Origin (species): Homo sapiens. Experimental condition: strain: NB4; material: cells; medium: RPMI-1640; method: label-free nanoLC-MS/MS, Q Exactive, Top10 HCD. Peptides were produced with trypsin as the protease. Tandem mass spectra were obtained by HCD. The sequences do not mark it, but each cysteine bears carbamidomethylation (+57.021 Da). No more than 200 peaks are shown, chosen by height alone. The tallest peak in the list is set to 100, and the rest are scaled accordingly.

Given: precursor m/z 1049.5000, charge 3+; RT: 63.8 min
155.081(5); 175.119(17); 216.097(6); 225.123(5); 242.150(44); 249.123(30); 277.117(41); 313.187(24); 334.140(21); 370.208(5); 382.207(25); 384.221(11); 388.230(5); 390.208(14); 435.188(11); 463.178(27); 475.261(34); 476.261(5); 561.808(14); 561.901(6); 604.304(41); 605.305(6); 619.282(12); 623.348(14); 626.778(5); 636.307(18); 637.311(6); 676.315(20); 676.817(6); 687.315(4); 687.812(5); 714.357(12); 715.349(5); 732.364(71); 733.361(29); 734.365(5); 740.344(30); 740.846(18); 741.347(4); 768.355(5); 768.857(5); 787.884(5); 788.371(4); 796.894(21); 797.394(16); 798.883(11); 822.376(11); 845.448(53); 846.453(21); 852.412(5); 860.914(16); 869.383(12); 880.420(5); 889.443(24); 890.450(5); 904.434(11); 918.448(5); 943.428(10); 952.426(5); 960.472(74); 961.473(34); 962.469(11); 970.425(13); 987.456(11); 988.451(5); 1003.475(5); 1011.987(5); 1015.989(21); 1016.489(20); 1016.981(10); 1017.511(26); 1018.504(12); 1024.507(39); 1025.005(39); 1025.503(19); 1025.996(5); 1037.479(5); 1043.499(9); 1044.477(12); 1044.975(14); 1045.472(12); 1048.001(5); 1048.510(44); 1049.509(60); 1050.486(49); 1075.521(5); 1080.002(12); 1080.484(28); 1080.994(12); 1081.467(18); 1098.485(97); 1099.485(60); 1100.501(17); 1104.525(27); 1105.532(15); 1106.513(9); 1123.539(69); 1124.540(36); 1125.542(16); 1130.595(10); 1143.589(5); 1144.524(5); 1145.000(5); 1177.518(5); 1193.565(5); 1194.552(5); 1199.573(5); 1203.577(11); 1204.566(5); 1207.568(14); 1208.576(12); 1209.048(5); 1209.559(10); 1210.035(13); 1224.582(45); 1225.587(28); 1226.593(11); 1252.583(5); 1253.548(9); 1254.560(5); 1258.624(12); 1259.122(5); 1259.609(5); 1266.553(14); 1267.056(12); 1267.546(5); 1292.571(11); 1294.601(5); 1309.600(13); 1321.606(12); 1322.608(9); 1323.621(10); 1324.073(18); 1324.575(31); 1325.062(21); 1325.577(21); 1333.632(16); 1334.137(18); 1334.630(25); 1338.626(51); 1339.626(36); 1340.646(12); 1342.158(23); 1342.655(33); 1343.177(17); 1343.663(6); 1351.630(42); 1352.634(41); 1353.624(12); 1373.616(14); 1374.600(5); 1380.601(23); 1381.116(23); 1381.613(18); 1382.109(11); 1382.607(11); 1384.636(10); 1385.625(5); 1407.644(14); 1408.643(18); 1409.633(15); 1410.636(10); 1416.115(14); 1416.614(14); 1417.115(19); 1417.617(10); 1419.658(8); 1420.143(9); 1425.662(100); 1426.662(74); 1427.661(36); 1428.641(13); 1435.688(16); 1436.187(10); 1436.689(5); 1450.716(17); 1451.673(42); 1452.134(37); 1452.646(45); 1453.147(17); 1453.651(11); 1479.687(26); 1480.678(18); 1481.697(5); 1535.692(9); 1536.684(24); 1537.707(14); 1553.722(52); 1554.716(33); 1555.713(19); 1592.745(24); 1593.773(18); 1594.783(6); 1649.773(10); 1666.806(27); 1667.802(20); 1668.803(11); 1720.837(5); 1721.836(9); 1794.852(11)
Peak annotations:
175.119	y1
388.230	y3
475.261	y4
604.304	y5
732.364	y6
845.448	y7
960.472	y8
1123.539	y9
1224.582	y10
1338.626	y11
1425.662	y12
1553.722	y13
1666.806	y14
1794.852	y15
1024.507	y18^2+
1342.158	y24^2+
277.117	b2
334.140	b3
463.178	b4
869.383	b8
435.188	b8^2+
970.425	b9
1098.485	b10
626.778	b12^2+
1351.630	b13
676.315	b13^2+
1479.687	b14
740.344	b14^2+
796.894	b15^2+
1720.837	b16
860.914	b16^2+
904.434	b17^2+
1011.987	b19^2+
1207.568	b22^2+
714.357	y6-18
1106.513	y9-17
1321.606	y11-17
1407.644	y12-18
1408.643	y12-17
1535.692	y13-18
1536.684	y13-17
768.355	y13-18^2+
1649.773	y14-17
1015.989	y18-17^2+
952.426	b9-18
1080.484	b10-18
1081.467	b10-17
1177.518	b11-18
1333.632	b13-18
787.884	b15-18^2+
788.371	b15-17^2+
852.412	b16-17^2+
1003.475	b19-17^2+
249.123	a2
1043.499	precursor-17^3+
155.081	internal-PG
216.097	internal-QS
242.150	internal-QL
370.208	internal-QLQ
382.207	internal-QPGV
623.348	internal-PGVQLQ
636.307	internal-PATHTQ
476.261	y4 13C
605.305	y5 13C
637.311	internal-PATHTQ 13C
676.817	b13^2+ 13C
733.361	y6 13C
734.365	y6 13C2
740.846	b14^2+ 13C
741.347	b14^2+ 13C2
768.857	y13-18^2+ 13C
797.394	b15^2+ 13C
846.453	y7 13C
961.473	y8 13C
962.469	y8 13C2
1016.489	y18-17^2+ 13C
1025.005	y18^2+ 13C
1025.503	y18^2+ 13C2
1025.996	y18^2+ 13C3
1099.485	b10 13C
1124.540	y9 13C
1125.542	y9 13C2
1225.587	y10 13C
1226.593	y10 13C2
1322.608	y11-17 13C
1323.621	y11-17 13C2
1334.630	b13-18 13C
1339.626	y11 13C
1342.655	y24^2+ 13C
1352.634	b13 13C
1426.662	y12 13C
1427.661	y12 13C2
1480.678	b14 13C
1554.716	y13 13C
1555.713	y13 13C2
1667.802	y14 13C
1668.803	y14 13C2
1721.836	b16 13C
Leading candidate: FEGEPATHTQPGVQLQSNTYDLQESNVR at M+1
Probability: 0.90
PTMs: none
Chemical formula: C134H205N39O49
Cleavages seen: 21 of 27
Protein: Septin-6 (SEPTIN6, Q14141)
Residues: 67-94
Species: Homo sapiens
Order not fixed by the main ion series: F1-E2, P5-H8, P11-G12, N26-V27